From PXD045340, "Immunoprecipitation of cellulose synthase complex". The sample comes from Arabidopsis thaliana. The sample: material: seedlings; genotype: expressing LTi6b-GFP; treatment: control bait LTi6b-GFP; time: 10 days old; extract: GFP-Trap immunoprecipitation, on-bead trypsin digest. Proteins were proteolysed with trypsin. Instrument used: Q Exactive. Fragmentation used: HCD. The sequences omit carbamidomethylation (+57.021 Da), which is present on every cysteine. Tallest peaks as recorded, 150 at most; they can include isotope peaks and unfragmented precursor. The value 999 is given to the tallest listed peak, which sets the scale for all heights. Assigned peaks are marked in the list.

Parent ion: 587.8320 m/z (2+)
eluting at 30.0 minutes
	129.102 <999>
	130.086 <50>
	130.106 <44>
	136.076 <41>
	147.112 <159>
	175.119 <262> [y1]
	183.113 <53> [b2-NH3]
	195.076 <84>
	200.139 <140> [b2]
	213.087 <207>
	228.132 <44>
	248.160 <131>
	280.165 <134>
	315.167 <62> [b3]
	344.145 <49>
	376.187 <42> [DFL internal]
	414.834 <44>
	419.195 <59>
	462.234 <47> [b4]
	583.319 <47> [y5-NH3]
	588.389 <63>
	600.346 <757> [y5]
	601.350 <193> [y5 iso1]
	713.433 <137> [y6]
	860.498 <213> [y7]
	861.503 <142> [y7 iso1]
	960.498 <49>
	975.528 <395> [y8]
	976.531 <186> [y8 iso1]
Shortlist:
* AKDFLPSLQR [very strong, 99%]
Calculated mass: 1173.6506 Da; Mass error: -1.0 ppm; Backbone bonds with an ion: 5 of 9; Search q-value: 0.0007; Neutral mass: 1173.649 Da; Stretches of unproven order: A1-K2, P6-Q9